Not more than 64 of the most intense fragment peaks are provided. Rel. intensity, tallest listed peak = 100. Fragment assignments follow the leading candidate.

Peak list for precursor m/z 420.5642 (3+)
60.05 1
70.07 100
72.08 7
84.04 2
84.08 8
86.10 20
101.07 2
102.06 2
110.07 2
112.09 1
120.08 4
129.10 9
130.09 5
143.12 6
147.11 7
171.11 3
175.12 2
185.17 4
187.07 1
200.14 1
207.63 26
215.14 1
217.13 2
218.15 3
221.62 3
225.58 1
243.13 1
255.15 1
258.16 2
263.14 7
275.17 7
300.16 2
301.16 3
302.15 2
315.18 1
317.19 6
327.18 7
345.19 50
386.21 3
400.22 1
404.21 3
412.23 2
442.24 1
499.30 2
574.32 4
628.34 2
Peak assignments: 60.05 [Imm-S], 70.07 [Imm-P], 84.04 [Imm-E-18], 84.08 [Imm-K-17], 86.10 [Imm-L/I], 102.06 [Imm-E], 112.09 [Imm-R-17], 120.08 [Imm-F], 129.10 [y1-18], 130.09 [y1-17], 143.12 [GL-28 internal], 147.11 [y1], 171.11 [GL internal], 187.07 [EG internal], 200.14 [y2-18], 215.14 [LE-28 internal], 218.15 [y2], 221.62 [b4^2], 243.13 [LE internal], 258.16 [b2], 275.17 [y3], 300.16 [GLE internal], 317.19 [a3], 327.18 [b3-18], 345.19 [b3], 386.21 [y4-18], 404.21 [y4], 442.24 [b4], 574.32 [y6]
Possible identities:
#1 RTSPPFGLEGAK - very high, 99%
PTMs: none; Monoisotopic mass: 1258.6670 Da; Error: +3.0 ppm; Share of listed intensity explained: 80%; Cleavages seen: 8 of 11; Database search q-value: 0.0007; Precursor neutral mass: 1258.671 Da; Residues whose order the peaks leave open: R1-T2, P5-F6, G7-L8

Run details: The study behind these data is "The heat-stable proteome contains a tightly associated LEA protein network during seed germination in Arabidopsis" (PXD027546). The sample was sourced from Arabidopsis thaliana. Heat-stable protein fraction (95 °C, 10 min); filter-aided urea digestion with trypsin/Lys-C; C18 desalting; nanoLC on a PepMap C18 25 cm column with a 120 min gradient; Q Exactive HF, data-dependent top-10 positive-mode acquisition. Sample details: strain: Col-0; genotype: wild type; extract: heat-stable protein fraction. Digestion: trypsin. The peptide ions were fragmented by HCD; the mass spectrometer was Q Exactive HF.